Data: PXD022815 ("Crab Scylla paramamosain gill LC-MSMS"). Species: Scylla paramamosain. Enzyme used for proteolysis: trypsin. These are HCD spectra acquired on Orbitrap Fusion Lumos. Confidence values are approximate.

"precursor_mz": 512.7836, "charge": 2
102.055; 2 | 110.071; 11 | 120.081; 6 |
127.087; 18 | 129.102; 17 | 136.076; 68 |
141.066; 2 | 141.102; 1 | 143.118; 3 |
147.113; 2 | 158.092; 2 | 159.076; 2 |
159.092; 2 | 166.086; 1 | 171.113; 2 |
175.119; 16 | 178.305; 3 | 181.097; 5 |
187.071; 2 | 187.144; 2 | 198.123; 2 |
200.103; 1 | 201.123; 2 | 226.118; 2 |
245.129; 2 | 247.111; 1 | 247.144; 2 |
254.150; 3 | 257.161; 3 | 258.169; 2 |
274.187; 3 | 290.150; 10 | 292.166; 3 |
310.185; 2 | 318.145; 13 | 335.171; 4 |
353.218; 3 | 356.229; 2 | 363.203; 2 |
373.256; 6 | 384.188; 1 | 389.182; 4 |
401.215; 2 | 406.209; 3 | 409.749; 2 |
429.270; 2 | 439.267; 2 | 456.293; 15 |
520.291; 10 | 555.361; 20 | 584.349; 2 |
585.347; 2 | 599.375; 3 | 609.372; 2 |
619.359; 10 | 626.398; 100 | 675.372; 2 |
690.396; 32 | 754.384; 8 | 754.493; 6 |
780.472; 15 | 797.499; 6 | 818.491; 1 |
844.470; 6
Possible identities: unknown